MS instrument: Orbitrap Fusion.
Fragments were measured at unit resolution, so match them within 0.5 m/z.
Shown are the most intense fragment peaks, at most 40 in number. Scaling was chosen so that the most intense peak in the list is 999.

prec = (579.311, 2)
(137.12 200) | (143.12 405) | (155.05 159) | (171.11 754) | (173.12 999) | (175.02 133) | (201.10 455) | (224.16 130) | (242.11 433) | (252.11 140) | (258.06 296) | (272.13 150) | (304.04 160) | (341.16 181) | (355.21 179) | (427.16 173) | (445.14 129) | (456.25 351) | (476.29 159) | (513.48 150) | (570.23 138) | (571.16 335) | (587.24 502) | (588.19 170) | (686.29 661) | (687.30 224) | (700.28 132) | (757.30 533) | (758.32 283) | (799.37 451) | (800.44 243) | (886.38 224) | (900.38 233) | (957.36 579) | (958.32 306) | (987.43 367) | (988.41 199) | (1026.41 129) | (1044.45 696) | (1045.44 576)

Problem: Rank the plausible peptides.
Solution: IGSTIDDTISK(+8)
Est. probability: 99%

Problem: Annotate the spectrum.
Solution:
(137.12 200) y1-H2O | (143.12 405) a2 | (155.05 159) y1 | (171.11 754) b2 | (173.12 999) ? | (175.02 133) ? | (201.10 455) ? | (224.16 130) y2-H2O | (242.11 433) y2 | (252.11 140) ? | (258.06 296) b3 | (272.13 150) ? | (304.04 160) ? | (341.16 181) b4-H2O | (355.21 179) y3 | (427.16 173) ? | (445.14 129) ? | (456.25 351) y4 | (476.29 159) ? | (513.48 150) ? | (570.23 138) parent-H2O²⁺ | (571.16 335) y5 | (587.24 502) b6 | (588.19 170) b6 isotope | (686.29 661) y6 | (687.30 224) y6 isotope | (700.28 132) ? | (757.30 533) ? | (758.32 283) ? | (799.37 451) y7 | (800.44 243) y7 isotope | (886.38 224) ? | (900.38 233) y8 | (957.36 579) ? | (958.32 306) ? | (987.43 367) y9 | (988.41 199) y9 isotope | (1026.41 129) y10-H2O | (1044.45 696) y10 | (1045.44 576) y10 isotope

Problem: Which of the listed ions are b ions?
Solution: b2, b3 and b6.

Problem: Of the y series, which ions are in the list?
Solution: y1, y2, y3, y4, y5, y6, y7, y8, y9 and y10.

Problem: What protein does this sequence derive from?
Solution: Clathrin interactor 1 (CLINT1, Q14677), residues 208 to 218.